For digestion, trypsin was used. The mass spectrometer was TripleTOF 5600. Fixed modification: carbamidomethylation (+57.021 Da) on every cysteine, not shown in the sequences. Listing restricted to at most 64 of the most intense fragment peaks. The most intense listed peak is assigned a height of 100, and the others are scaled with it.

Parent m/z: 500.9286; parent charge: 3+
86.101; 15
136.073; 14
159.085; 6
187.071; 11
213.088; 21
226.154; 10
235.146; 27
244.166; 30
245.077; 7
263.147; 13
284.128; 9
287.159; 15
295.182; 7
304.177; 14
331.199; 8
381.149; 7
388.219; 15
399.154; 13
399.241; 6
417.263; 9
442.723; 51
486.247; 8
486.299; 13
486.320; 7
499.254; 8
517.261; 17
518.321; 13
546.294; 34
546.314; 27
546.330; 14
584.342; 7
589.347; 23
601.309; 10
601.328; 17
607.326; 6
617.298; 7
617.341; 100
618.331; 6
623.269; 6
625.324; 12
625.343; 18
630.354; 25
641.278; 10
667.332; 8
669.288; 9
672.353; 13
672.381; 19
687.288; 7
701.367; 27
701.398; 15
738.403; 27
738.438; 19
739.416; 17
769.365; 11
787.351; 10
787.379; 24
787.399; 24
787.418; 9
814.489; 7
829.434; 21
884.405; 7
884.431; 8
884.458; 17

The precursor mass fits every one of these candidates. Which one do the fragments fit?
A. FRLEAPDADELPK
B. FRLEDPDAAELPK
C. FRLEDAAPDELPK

Candidate A: FRLEAPDADELPK.

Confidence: 0.99
Fragment annotation: 226.15 (y2-H2O+), 244.17 (y2+), 304.18 (b2+), 399.15 (PDAD internal), 417.26 (b3+), 442.72 (y8++), 486.30 (y4+), 546.29 (b4+), 589.35 (a5+), 601.33 (y5+), 617.34 (b5+), 641.28 (PDADEL internal), 672.35 (y6+), 769.37 (y7-H2O+), 787.38 (y7+), 829.43 (b7+), 884.43 (y8+)